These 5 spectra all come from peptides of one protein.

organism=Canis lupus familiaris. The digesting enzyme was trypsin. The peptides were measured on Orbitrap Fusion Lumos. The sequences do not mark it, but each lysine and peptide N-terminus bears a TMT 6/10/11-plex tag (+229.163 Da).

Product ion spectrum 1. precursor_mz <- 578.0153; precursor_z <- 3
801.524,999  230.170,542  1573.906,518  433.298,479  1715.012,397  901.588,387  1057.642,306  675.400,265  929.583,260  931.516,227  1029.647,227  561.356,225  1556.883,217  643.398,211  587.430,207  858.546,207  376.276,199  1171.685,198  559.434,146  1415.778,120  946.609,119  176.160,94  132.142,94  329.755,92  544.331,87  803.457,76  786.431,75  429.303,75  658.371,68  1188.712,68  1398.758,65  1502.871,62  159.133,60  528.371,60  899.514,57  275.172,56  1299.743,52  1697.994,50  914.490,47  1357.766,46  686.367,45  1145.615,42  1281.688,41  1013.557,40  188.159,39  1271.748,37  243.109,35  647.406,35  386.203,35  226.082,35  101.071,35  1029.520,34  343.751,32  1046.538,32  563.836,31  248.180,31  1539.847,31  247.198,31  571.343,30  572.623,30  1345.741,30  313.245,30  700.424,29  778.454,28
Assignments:
mz,ion
101.07,imm. Q
230.17,intact tag
243.11,int(QN)
343.75,b2²⁺
376.28,y1
433.30,y2
544.33,y3-NH3
559.43,a1
561.36,y3
587.43,b1
658.37,y4-NH3
675.40,y4
786.43,y5-NH3
801.52,b3
803.46,y5
858.55,b4
901.59,a5
914.49,y7-NH3
929.58,b5
931.52,y7
1029.52,y8-NH3
1029.65,a6
1046.54,y8
1057.64,b6
1145.62,y9
1171.69,b7
1271.75,a8
1299.74,b8
Candidate: KVDGAQNQGK (almost certain)

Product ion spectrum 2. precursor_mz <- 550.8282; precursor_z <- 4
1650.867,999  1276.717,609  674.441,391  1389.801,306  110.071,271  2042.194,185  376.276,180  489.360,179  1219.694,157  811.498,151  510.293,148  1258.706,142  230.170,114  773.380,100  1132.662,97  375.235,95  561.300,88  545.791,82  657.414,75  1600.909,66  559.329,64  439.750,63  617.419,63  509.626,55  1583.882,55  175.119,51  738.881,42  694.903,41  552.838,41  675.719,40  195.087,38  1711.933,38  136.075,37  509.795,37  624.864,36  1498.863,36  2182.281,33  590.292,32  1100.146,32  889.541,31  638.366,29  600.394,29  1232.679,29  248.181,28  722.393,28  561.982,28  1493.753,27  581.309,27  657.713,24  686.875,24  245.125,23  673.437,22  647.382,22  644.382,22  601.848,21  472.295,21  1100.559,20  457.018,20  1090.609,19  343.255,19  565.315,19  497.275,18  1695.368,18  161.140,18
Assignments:
mz,ion
110.07,imm. H
195.09,int(HG)
230.17,intact tag
376.28,y1
489.36,y2
509.63,b10³⁺
510.29,b5²⁺
600.39,y3-NH3
617.42,y3
657.41,y4-NH3
674.44,y4
811.50,y5
1132.66,b6
1219.69,b7
1258.71,b8-H2O
1276.72,b8
1389.80,b9
1583.88,b11
1711.93,b12
Candidate: SKSEELSGLHGQLK (almost certain)

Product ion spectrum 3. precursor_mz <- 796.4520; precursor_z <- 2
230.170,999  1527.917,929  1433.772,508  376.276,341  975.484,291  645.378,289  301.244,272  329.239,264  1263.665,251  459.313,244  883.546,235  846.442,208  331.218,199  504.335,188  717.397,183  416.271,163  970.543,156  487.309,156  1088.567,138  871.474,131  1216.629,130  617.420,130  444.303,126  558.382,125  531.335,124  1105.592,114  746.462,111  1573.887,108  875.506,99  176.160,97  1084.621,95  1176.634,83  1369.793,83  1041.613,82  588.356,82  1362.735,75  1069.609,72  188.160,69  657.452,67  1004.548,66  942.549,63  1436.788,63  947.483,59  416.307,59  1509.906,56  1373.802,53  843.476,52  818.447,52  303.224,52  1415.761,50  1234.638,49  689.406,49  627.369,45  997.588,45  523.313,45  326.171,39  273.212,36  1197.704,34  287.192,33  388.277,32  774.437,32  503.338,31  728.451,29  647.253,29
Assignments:
mz,ion
230.17,intact tag
301.24,a1
329.24,b1
376.28,y1
388.28,a2
416.27,b2
459.31,a3
487.31,b3
504.34,y2
588.36,b4
617.42,y3
689.41,a5
717.40,b5
728.45,y4-H2O
746.46,y4
818.45,a6
846.44,b6
875.51,y5
975.48,b7
1004.55,y6
1088.57,b8
1105.59,y7
1176.63,y8
1216.63,b9
1263.67,y9
Candidate: VSATEEELQK (almost certain)

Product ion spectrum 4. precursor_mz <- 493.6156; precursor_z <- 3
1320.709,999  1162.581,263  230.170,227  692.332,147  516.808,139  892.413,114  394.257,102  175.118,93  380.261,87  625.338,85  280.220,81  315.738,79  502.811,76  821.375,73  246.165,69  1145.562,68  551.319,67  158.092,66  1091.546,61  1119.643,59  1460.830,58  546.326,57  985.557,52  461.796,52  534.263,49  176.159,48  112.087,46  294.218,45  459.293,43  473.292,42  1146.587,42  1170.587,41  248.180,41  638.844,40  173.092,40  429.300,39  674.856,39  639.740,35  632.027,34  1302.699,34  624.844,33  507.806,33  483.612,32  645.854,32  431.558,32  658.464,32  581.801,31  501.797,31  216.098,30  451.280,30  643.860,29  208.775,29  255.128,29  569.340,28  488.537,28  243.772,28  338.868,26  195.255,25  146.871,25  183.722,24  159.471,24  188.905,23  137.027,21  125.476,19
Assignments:
mz,ion
112.09,imm. R-NH3
158.09,y1-NH3
175.12,y1
230.17,intact tag
294.22,b1²⁺
394.26,b3²⁺
473.29,b5²⁺
507.81,b6-H2O²⁺
516.81,b6²⁺
534.26,y5
551.32,b7-H2O²⁺
643.86,b9-H2O²⁺
658.46,b2
692.33,y7
821.38,y8
892.41,y9
1119.64,b7
Candidate: KAEGTSSQGR (almost certain)

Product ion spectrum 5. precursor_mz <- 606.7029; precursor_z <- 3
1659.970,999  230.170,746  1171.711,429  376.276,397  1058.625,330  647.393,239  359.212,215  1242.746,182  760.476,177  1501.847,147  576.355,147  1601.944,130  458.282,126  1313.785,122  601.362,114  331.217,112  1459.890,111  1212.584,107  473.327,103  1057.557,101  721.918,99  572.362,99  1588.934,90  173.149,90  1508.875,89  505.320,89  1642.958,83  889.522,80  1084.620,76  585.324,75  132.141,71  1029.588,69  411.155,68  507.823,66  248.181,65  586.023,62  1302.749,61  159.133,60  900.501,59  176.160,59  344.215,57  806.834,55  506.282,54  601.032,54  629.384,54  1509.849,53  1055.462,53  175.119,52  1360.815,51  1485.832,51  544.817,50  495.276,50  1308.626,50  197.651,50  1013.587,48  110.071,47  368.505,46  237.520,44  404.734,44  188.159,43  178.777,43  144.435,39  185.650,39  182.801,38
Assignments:
mz,ion
230.17,intact tag
331.22,a1
359.21,b1
376.28,y1
458.28,b2
505.32,y2
576.36,y3
601.03,prec-NH3³⁺
601.36,prec-NH3³⁺+i
629.38,y4-H2O
647.39,y4
721.92,b9²⁺
760.48,y5
889.52,y6
1058.63,b5
1171.71,b6
1242.75,b7
1313.79,b8
1360.82,y8
1459.89,y9
Candidate: EVNKELAAEK (almost certain)

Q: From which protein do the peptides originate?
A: Ribosome-binding protein 1 (RRBP1, Q28298).